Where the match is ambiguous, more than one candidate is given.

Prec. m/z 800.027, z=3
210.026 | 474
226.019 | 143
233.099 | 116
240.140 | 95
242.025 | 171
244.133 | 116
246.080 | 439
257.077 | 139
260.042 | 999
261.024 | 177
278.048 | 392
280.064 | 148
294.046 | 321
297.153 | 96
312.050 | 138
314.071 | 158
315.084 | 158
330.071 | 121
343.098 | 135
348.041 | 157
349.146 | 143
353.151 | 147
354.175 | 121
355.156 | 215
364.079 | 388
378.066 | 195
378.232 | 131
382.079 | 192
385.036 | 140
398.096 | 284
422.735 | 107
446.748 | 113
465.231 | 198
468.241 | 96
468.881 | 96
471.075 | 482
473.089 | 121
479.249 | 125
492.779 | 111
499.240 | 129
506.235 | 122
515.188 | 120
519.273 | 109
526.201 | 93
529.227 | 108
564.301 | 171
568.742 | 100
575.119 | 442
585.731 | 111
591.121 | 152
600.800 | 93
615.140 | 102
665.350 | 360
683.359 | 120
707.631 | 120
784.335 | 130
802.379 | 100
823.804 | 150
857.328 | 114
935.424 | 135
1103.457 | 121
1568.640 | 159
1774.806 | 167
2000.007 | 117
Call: unassigned
Observed mass: 2397.059 Da

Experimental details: The sample was sourced from Saccharomyces cerevisiae. Recorded for this sample: material: mitochondria. Digest: trypsin. MS used: impact II. These are deconvoluted peaks, so an ion of higher charge, the precursor included, can appear at its 1+ m/z.